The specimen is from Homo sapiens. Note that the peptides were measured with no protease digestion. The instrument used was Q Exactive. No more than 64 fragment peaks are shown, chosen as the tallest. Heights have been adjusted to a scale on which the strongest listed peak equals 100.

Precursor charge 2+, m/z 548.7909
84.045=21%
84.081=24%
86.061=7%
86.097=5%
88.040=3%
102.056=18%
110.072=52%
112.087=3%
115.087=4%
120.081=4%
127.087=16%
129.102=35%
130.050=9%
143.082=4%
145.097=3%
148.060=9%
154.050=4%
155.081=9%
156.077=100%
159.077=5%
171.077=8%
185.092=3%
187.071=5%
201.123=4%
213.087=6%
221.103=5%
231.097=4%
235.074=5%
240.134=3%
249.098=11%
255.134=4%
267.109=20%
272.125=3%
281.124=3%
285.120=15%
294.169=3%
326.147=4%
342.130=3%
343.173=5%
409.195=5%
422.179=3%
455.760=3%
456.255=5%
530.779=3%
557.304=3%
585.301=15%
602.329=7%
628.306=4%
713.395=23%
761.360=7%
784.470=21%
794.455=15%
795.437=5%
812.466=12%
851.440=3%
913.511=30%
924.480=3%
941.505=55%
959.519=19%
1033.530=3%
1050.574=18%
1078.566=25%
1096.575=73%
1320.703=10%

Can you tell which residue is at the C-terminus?
Residue: histidine (H).

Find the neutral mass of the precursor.
1095.567 Da; that is (m/z − 1.00728) times 2.

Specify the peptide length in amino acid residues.
9 amino acid residues.

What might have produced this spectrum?
1. GERIEKVEH | very high, 99%

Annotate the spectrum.
y1	156.077
y2	285.120
y7^2+	455.760
b2	187.071
b3	343.173
b4	456.255
b5	585.301
b6	713.395
b7	812.466
b8	941.505
y2-H2O	267.109
b3-NH3	326.147
b7-H2O	794.455
b7-NH3	795.437
b8-NH3	924.480
a2	159.077
a5	557.304
a7	784.470
a8	913.511
precursor	1096.575
imm(E-H2O)	84.045
imm(K-NH3)	84.081
imm(L/I)	86.097
imm(E)	102.056
imm(H)	110.072
imm(R-NH3)	112.087

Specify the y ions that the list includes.
y1, y2 and y7.

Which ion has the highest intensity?
m/z 156.077 is y1: the last residue (H), charge 1+.